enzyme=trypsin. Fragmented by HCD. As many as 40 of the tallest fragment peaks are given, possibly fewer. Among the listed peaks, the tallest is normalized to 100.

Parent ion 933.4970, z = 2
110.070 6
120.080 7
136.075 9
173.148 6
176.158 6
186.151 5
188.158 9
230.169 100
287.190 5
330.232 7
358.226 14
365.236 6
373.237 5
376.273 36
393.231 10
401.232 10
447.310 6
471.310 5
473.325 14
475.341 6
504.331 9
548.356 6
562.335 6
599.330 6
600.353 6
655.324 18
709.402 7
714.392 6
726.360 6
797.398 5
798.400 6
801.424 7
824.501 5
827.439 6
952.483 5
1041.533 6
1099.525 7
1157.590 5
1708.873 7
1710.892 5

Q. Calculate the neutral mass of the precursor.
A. M = (m/z − 1.00728) × 2 = 1864.979 Da.

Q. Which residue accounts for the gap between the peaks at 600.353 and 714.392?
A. The gap equals 114.039 and corresponds to asparagine (N), which has a residue mass of 114.043.

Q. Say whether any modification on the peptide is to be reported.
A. The answer is yes: a TMT 6/10/11-plex tag on the N-terminus and a TMT 6/10/11-plex tag on K12.

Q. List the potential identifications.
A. (tmt)-QLENSLNEFGEK(tmt) (0.99)

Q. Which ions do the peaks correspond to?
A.
376.273,y1
562.335,y3
709.402,y4
952.483,y6
358.226,b1
471.310,b2
600.353,b3
714.392,b4
801.424,b5
1157.590,b8
330.232,a1
120.080,immonium F
230.169,tag ion
Likely co-fragmented peptide: (tmt)-GNPTVEVDLYTAK(tmt) (2+, m/z 933.02): b2 401.232, y2 447.310, y3 548.356, b4 599.330, y5 824.501, b6 827.439, b8 1041.533